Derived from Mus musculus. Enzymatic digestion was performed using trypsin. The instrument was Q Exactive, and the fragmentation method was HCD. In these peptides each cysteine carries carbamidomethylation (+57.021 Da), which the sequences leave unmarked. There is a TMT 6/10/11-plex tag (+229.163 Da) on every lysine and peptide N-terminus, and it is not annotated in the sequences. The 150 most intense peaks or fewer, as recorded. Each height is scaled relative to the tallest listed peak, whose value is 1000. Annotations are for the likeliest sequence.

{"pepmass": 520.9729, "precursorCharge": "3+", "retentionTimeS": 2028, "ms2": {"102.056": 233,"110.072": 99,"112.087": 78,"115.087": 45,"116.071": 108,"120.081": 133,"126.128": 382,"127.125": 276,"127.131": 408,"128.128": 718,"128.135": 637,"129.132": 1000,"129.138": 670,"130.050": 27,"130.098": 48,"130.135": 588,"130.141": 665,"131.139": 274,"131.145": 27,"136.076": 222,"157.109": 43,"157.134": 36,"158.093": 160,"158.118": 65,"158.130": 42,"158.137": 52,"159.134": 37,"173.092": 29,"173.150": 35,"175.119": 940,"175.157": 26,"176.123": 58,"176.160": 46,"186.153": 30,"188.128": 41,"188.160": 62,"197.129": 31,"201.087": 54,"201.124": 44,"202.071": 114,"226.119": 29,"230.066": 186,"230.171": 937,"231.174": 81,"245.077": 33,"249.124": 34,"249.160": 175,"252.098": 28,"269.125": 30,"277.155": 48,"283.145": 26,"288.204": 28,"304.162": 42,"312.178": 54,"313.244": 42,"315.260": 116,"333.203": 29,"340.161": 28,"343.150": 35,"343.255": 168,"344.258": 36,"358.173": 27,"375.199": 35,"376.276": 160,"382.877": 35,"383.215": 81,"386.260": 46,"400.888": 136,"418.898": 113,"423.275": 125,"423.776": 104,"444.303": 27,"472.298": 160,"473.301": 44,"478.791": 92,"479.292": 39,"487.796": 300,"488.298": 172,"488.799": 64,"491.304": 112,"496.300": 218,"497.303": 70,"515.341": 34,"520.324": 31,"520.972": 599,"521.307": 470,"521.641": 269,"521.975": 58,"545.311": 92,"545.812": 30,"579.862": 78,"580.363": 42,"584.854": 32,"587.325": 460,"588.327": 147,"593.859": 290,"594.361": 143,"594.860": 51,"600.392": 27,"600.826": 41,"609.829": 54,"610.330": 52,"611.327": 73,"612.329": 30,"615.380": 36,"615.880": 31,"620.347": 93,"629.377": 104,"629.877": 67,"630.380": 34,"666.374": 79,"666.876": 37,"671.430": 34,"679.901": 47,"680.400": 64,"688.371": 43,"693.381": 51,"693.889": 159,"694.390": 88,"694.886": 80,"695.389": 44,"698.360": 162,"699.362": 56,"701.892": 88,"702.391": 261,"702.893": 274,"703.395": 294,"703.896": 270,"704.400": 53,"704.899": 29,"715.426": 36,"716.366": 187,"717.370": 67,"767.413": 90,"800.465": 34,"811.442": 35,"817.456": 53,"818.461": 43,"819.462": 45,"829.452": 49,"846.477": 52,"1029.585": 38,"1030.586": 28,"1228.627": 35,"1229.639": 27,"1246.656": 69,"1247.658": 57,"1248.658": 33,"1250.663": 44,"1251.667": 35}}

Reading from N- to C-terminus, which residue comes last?
Arginine, written R.

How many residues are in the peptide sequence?
The peptide is 9 residues long.

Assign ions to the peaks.
129.13 = tag reporter, 175.12 = y1, 230.17 = cleaved tag, 128.13 = tag reporter, 129.14 = tag reporter, 130.14 = tag reporter, 128.14 = tag reporter, 520.97 = precursor^3, 130.14 = tag reporter, 521.31 = precursor^3+i, 587.33 = b3, 127.13 = tag reporter, 126.13 = tag reporter, 487.80 = y6^2, 593.86 = b6^2, 127.13 = tag reporter, 131.14 = tag reporter, 521.64 = precursor^3+2i, 102.06 = imm(E), 716.37 = b4, 488.30 = y6^2+i, 343.26 = b1, 698.36 = b4-H2O, 158.09 = y1-NH3, 472.30 = b2, 588.33 = b3+i, 594.36 = b6^2+i, 423.28 = y5^2, 315.26 = a1, 423.78 = y5^2+i, 629.38 = b7^2, 545.31 = y7^2, 478.79 = y6-H2O^2, 231.17 = cleaved tag+i, 112.09 = imm(R-NH3), 629.88 = b7^2+i, 717.37 = b4+i, 488.80 = y6^2+2i, 521.98 = precursor^3+3i, 176.12 = y1+i, 699.36 = b4-H2O+i, 609.83 = y8^2, 610.33 = y8^2+i, 594.86 = b6^2+2i, 829.45 = b5, 473.30 = b2+i, 688.37 = a4, 157.11 = y1-H2O, 304.16 = y2, 600.83 = y8-H2O^2, 479.29 = y6-H2O^2+i, 715.43 = y4-NH3, 344.26 = b1+i, 375.20 = y3, 811.44 = b5-H2O, 630.38 = b7^2+2i, 671.43 = int ELKA, 584.85 = b6-H2O^2, 545.81 = y7^2+i, 358.17 = y3-NH3, 600.39 = int ELK, 131.15 = tag reporter, 444.30 = a2

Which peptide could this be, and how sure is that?
IEDELKAER (prob. 0.99)

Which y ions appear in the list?
y1, y2, y3, y5, y6, y7 and y8.

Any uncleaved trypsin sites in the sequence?
1 (after K6).

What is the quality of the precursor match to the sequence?
theoretical_mz=520.9714; error=+2.8 ppm.

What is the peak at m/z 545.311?
You are looking at y7^2 at m/z 545.311, which corresponds to the last 7 residues (DELKAER), charge 2+.